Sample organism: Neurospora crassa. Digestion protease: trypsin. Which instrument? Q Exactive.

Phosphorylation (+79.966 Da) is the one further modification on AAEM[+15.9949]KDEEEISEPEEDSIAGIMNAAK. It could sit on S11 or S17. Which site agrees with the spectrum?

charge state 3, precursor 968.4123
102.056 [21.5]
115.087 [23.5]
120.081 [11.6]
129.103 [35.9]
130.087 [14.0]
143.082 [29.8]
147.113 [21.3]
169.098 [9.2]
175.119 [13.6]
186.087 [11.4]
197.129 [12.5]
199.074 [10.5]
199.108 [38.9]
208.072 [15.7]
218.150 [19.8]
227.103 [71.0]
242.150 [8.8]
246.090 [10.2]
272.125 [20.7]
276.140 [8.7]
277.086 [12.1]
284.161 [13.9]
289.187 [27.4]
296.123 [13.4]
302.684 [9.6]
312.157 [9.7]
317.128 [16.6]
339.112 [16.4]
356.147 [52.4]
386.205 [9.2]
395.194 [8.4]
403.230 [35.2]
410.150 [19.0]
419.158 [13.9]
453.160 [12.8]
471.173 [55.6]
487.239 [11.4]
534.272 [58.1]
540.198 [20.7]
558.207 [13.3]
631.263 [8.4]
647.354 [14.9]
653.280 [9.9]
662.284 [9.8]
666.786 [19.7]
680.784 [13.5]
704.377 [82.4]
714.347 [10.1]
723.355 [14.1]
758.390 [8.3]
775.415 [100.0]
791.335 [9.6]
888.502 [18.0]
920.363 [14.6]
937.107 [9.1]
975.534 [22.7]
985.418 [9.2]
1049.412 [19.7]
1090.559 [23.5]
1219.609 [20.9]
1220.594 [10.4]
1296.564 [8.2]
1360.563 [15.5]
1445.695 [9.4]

S11 is the site: AAEM[+15.9949]KDEEEIS[+79.9663]EPEEDSIAGIMNAAK. Fits S11, not S17: y10 at 975.534, y11 at 1090.559 and y12 at 1219.609.

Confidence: confident
Marked peaks:
- 102.056: Imm-E
- 115.087: a2
- 129.103: y1-H2O
- 130.087: y1-NH3
- 143.082: b2
- 147.113: y1
- 186.087: NA internal
- 199.108: EP-CO internal
- 218.150: y2
- 227.103: EP internal
- 242.150: IAG internal
- 246.090: MN internal
- 272.125: b3
- 276.140: M[+15.9949]K internal
- 277.086: EM[+15.9949] internal
- 289.187: y3
- 317.128: MNA internal
- 356.147: EPE internal
- 386.205: y4-NH3
- 403.230: y4
- 419.158: b4
- 471.173: PEED internal
- 534.272: y5
- 558.207: PEEDS internal
- 647.354: y6
- 662.284: b6
- 680.784: b12-H3PO4 2+
- 704.377: y7
- 714.347: y14-H2O 2+
- 723.355: y14 2+
- 758.390: y8-NH3
- 775.415: y8
- 791.335: b7
- 888.502: y9
- 920.363: b8
- 975.534: y10
- 985.418: b9-CH4SO
- 1049.412: b9
- 1090.559: y11
- 1219.609: y12
- 1360.563: b12-H3PO4
- 1445.695: y14